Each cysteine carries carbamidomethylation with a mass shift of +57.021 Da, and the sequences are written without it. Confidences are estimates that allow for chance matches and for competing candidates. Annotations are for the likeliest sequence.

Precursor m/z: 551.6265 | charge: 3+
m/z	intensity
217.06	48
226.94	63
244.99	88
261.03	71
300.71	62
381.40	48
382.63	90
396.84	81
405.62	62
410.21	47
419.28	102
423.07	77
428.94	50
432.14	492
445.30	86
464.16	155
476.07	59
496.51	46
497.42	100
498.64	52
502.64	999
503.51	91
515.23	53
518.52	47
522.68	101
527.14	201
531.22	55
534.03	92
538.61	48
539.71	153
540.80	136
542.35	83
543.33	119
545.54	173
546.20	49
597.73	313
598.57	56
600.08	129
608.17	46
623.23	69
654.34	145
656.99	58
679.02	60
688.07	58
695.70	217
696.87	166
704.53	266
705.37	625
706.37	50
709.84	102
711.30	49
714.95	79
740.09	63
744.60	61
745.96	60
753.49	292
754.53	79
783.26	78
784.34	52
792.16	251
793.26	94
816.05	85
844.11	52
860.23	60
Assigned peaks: 261.03: y2, 597.73: y10^2, 654.34: y11^2, 705.37: y12^2, 753.49: y13^2, 502.64: y13^3, 244.99: b2, 527.14: b9^2, 217.06: a2
Suggested sequence: FPTLVTHQEPLENK
Estimated probability: 99%
Mods: none
Chemical formula: C75H117N19O23
Calculated mass: 1651.8570 Da
Error: +0.4 ppm
Share of listed intensity explained: 35%
Backbone bonds with an ion: 6 of 13
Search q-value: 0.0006
Order not fixed by the main ion series: V5-E9, P10-E12, N13-K14

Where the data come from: Proteolysis was carried out with trypsin. Acquired with CID fragmentation. Fragment m/z values are accurate only to about 0.5.